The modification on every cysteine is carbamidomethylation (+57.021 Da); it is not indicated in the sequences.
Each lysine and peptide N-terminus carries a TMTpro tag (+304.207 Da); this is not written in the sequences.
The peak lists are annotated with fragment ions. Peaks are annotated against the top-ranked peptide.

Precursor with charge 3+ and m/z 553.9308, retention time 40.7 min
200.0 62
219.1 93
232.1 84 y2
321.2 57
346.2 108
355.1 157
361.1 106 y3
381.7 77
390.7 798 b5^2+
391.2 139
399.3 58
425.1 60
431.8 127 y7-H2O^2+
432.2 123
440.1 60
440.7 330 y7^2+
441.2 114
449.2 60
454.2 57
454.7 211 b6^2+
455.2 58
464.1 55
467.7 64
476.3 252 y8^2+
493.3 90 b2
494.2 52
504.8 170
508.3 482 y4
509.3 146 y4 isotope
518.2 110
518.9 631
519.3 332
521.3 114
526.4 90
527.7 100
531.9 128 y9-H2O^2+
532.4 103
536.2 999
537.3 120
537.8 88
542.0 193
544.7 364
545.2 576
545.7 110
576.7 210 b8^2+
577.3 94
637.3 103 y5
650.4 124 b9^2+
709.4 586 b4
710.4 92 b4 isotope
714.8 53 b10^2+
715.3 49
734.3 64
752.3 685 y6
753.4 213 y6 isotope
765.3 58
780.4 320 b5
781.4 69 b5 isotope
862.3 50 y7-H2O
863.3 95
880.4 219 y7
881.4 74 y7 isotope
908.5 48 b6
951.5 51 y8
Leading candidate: STSEAQDEFEGR
Confidence in the match: 0.99
Molecular formula: C62[13C]7H107N17[15N]2O28 | Backbone bonds with an ion: 8 of 11 | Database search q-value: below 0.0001 | Protein: Catalase-peroxidase (katG, A0A291Q0V3) | Protein's organism: Streptomyces formicae | Order not fixed by the main ion series: S1-T2, S3-E4, G11-R12

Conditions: The sample material stems from Streptomyces formicae. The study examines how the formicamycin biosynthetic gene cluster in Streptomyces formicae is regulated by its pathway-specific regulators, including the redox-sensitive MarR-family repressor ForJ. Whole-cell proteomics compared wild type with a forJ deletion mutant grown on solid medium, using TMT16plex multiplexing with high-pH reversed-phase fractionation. Sample details: material: whole-cell biomass; medium: SFM agar; time: 5 days growth. Proteins were digested with trypsin. MS2 spectra: CID, acquired on Orbitrap Eclipse. Expect fragment mass errors of up to 0.5 m/z.